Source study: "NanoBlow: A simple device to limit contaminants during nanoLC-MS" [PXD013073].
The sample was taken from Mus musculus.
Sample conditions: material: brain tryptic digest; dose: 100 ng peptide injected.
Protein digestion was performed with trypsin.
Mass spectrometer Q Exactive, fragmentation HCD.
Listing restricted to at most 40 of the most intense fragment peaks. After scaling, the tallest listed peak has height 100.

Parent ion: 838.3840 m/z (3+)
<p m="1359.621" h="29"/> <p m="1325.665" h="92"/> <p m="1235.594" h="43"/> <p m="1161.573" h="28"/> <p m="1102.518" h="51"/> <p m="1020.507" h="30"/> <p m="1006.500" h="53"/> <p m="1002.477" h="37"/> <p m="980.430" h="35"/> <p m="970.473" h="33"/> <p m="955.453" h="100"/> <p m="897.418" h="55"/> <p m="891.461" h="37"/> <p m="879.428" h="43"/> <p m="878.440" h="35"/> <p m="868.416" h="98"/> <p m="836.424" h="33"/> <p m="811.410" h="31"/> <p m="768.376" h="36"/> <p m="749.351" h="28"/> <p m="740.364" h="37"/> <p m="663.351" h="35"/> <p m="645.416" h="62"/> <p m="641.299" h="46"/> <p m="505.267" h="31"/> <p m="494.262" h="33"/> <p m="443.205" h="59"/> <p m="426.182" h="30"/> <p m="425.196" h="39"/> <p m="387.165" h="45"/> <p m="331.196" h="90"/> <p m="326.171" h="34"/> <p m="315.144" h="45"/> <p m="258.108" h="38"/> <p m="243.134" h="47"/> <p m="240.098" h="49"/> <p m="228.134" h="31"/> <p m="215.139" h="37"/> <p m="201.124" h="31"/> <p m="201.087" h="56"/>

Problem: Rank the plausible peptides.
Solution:
1. QWQPDIEWAEQFSGAVM(ox)YPSK, very strong, 99%

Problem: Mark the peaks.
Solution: [(331.196, "y3 +PSK"), (494.262, "y4 +Y"), (641.299, "y5 +M(ox)"), (740.364, "y6 +V"), (811.410, "y7 +A"), (868.416, "y8 +G"), (955.453, "y9 +S"), (1102.518, "y10 +F"), (1359.621, "y12 +EQ"), (315.144, "b2 +QW"), (443.205, "b3 +Q"), (768.376, "b6 +PDI"), (897.418, "b7 +E"), (891.461, "y9-CH4SO"), (425.196, "b3-H2O"), (426.182, "b3-NH3"), (201.087, "int AE"), (215.139, "int IE-CO"), (228.134, "int GAV"), (240.098, "int EQ-H2O"), (243.134, "int IE"), (258.108, "int EQ"), (326.171, "int PDI"), (387.165, "int EWA")]

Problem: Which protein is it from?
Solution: NADH dehydrogenase [ubiquinone] iron-sulfur protein 2, mitochondrial (Ndufs2, Q91WD5), residues 36 to 56.